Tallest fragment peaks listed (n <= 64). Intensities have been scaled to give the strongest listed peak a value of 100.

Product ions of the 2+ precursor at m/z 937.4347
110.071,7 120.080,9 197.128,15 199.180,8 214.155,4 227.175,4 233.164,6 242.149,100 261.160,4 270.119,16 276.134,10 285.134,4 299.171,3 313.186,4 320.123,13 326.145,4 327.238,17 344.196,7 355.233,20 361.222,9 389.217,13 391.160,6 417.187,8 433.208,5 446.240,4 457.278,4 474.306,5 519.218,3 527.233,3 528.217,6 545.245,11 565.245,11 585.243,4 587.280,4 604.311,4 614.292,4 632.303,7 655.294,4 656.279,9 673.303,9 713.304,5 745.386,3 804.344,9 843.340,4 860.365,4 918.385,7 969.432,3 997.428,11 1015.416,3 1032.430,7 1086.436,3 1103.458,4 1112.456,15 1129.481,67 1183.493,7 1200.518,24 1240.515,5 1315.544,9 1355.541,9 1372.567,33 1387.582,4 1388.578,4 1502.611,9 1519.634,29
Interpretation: GALIFGDAPNNMQQFHN, 99%
Mods: none; Theoretical neutral mass: 1872.8577 Da; Precursor mass error: -1.5 ppm; Share of listed intensity explained: 80%; Cleavages seen: 13 of 16; Taxon: Glycine max; Precursor neutral mass: 1872.855 Da
Explained peaks: immonium H = 110.071, immonium F = 120.080, internal LI-CO = 199.180, a3 = 214.155, internal LI = 227.175, internal IF-CO = 233.164, b3 = 242.149, internal IF = 261.160, y2 = 270.119, internal QF = 276.134, internal FH = 285.134, internal FGD = 320.123, internal PNN = 326.145, a4 = 327.238, b4 = 355.233, internal FGDA = 391.160, y3 = 417.187, internal IFGD = 433.208, y4-H2O = 527.233, y4-NH3 = 528.217, y4 = 545.245, y9 2+ = 565.245, internal PNNMQ = 585.243, y5-NH3 = 656.279, y5 = 673.303, internal PNNMQQ = 713.304, b8 = 745.386, y6 = 804.344, y7 = 918.385, y8 = 1032.430, y9-NH3 = 1112.456, y9 = 1129.481, y10-NH3 = 1183.493, y10 = 1200.518, y11 = 1315.544, y12-NH3 = 1355.541, y12 = 1372.567, y13-NH3 = 1502.611, y13 = 1519.634

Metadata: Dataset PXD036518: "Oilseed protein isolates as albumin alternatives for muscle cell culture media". Experimental condition: organism: Glycine max; material: soybean protein isolate; extract: alkaline extraction, acid precipitation, soluble at pH 7.2, ultrafiltration 3 kDa. Protease: trypsin. MS instrument: Orbitrap Exploris 480 | fragmentation: HCD.